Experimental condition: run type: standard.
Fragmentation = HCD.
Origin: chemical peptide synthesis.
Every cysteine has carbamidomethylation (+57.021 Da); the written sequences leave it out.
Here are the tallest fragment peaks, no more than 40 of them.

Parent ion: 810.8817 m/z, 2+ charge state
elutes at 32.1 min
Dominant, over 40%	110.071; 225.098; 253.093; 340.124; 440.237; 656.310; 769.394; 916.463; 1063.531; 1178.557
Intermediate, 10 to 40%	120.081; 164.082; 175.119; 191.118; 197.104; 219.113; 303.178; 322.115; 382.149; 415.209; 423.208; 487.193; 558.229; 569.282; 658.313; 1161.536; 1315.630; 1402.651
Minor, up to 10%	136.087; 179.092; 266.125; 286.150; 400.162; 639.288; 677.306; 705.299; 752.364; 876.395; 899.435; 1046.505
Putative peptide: AFSHDFFLSEHQR, probability 99%
Modifications: none
Chemical formula: C74H101N21O21
Error: +0.5 ppm
Cleavages seen: 11 of 12
Neutral mass: 1619.749 Da
Interpreted peaks:
175.119: y1
303.178: y2
440.237: y3
569.282: y4
656.310: y5
769.394: y6
916.463: y7
1063.531: y8
1178.557: y9
658.313: y10++
1402.651: y11
219.113: b2
558.229: b5
705.299: b6
286.150: y2-NH3
423.208: y3-NH3
639.288: y5-NH3
752.364: y6-NH3
899.435: y7-NH3
1046.505: y8-NH3
1161.536: y9-NH3
191.118: a2
677.306: a6
197.104: internal SH-CO
225.098: internal SH
253.093: internal HD
266.125: internal HQ
322.115: internal SHD-H2O
340.124: internal SHD
400.162: internal HDF
487.193: internal FSHD
110.071: imm(H)
120.081: imm(F)